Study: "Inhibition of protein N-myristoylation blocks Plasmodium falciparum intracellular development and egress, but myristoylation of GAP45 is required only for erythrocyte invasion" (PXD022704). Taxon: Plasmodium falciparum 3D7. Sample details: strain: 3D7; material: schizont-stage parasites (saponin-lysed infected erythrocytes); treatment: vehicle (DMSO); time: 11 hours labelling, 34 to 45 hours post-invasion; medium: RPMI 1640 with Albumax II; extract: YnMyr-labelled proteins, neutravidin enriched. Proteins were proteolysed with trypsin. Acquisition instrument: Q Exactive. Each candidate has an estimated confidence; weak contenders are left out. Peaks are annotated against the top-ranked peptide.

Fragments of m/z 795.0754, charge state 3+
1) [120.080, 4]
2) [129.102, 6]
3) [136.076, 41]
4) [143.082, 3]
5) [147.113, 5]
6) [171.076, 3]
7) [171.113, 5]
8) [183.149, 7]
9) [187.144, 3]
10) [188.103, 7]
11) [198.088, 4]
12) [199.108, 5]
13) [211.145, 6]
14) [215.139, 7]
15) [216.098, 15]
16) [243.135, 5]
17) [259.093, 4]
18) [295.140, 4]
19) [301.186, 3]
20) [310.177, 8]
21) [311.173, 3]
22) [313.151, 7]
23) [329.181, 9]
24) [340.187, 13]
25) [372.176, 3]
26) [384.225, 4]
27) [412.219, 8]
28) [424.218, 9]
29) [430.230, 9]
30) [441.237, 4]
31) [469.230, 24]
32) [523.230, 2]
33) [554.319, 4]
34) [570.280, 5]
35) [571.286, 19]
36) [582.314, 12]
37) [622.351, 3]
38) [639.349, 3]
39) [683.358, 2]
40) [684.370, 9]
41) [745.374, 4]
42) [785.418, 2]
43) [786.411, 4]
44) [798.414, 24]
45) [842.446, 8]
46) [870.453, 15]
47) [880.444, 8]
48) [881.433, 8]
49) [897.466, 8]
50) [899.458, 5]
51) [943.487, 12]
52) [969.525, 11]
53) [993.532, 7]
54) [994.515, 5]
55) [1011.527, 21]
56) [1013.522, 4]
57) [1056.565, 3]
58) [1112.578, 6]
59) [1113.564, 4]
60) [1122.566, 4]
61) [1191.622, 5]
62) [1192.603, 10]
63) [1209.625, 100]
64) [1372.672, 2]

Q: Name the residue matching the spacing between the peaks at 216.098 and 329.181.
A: The spacing comes out at 113.083. That corresponds to leucine or isoleucine (L/I), residue mass 113.084.

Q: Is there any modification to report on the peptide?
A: No modification to report.

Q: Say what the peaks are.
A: y1 (147.113) | y2 (310.177) | y3 (424.218) | y4 (571.286) | y5 (684.370) | y6 (798.414) | y7 (897.466) | y9 (1112.578) | y10 (1209.625) | y11 (1372.672) | b2 (216.098) | b3 (329.181) | b4 (430.230) | b9 (1011.527) | y1-H2O (129.102) | y10-H2O (1191.622) | y10-NH3 (1192.603) | b2-H2O (198.088) | b3-H2O (311.173) | b4-H2O (412.219) | b6-H2O (622.351) | b8-H2O (880.444) | b8-NH3 (881.433) | b9-H2O (993.532) | b9-NH3 (994.515) | a2 (188.103) | a3 (301.186) | TP-CO internal (171.113) | PL-CO internal (183.149) | TL-CO internal (187.144) | TP internal (199.108) | PL internal (211.145) | TL internal (215.139) | LE internal (243.135) | EE internal (259.093) | PTN-H2O internal (295.140) | PTN internal (313.151) | PLE internal (340.187) | LEE internal (372.176) | PLEE internal (469.230) | PLEEL internal (582.314) | PTNVNL internal (639.349) | PLEELY internal (745.374) | Imm-F (120.080) | Imm-Y (136.076)

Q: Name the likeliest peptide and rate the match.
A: NTLTPLEELYPTNVNLFNYK (prob. 99%)